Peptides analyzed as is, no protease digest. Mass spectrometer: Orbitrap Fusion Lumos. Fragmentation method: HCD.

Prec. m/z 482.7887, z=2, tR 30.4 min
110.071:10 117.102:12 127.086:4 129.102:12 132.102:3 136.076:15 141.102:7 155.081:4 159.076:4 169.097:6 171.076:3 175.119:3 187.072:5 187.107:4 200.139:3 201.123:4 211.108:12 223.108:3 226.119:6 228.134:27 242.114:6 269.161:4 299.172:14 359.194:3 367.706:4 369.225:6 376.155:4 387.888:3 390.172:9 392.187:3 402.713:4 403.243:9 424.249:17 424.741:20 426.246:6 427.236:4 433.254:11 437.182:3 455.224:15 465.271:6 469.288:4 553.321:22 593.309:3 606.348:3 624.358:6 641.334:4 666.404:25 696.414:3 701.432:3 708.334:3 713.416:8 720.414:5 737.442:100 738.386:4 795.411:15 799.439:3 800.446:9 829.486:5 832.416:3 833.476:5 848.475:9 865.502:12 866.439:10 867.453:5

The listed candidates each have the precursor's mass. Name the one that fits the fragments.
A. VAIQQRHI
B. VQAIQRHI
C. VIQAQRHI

Answer: B

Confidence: 99%
Peak annotations:
110.071	imm(H)
132.102	y1
200.139	a2
211.108	b2-NH3
228.134	b2
269.161	y2
299.172	b3
369.225	y6^2
424.741	y7-NH3^2
433.254	y7^2
469.288	internal-AIQR
553.321	y4
666.404	y5
696.414	b6
720.414	y6-NH3
737.442	y6
833.476	b7
848.475	y7-NH3
865.502	y7